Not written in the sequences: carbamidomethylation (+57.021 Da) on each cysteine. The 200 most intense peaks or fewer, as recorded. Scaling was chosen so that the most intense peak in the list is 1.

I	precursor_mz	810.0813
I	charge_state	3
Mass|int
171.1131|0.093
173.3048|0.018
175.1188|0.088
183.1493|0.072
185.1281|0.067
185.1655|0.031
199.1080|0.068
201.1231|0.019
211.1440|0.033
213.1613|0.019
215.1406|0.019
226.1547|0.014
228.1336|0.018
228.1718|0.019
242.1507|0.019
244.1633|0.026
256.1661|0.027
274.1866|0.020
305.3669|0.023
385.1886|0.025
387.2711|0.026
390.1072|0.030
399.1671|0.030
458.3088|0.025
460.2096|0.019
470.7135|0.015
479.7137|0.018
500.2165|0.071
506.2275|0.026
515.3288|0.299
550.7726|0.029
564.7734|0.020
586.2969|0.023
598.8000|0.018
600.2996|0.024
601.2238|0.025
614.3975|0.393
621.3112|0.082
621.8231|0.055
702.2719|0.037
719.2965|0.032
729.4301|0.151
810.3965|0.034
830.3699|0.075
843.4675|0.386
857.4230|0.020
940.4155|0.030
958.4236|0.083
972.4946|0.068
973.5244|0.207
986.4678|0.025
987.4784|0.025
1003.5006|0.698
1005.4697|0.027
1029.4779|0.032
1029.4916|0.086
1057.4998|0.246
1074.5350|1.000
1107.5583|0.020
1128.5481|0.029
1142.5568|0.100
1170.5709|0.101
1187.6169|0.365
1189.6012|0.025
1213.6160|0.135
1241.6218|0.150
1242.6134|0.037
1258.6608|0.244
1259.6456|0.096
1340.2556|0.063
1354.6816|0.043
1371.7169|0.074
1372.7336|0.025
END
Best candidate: TPWDSDKQVLAIACNDVGALVR, 99%
Chemical formula: C105H170N30O34S | Calculated mass: 2427.2216 Da | Mass error: +0.2 ppm | Bonds covered: 19 of 21 | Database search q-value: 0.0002 | Stretches of unproven order: T1-P2, S5-D6
Peak assignments: 171.1131 is a2, 175.1188 is y1, 185.1281 is int(LA), 185.1655 is int(VL-CO), 199.1080 is b2, 213.1613 is int(VL), 228.1336 is int(QV), 242.1507 is int(GAL), 256.1661 is int(AIA), 274.1866 is y2, 385.1886 is b3, 387.2711 is y3, 390.1072 is int(CND), 399.1671 is int(PWD), 458.3088 is y4, 470.7135 is b8-H2O++, 479.7137 is b8++, 500.2165 is b4, 515.3288 is y5, 601.2238 is int(PWDSD), 614.3975 is y6, 621.3112 is b11++, 702.2719 is b6, 729.4301 is y7, 830.3699 is b7, 843.4675 is y8, 940.4155 is b8-H2O, 958.4236 is b8, 986.4678 is y9-NH3, 987.4784 is y9-NH3 13C, 1003.5006 is y9, 1057.4998 is b9, 1074.5350 is y10, 1170.5709 is b10, 1187.6169 is y11, 1213.6160 is a11, 1241.6218 is b11, 1258.6608 is y12, 1354.6816 is b12

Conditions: Sample: Verticillium dahliae JR2. Experimental condition: strain: JR2; material: mycelium; medium: potato dextrose medium; time: 72 h growth; extract: GFP-Trap affinity pull-down. The peptides result from digestion with trypsin. Source instrument: Q Exactive HF. These are deconvoluted peaks, so an ion of higher charge, the precursor included, can appear at its 1+ m/z.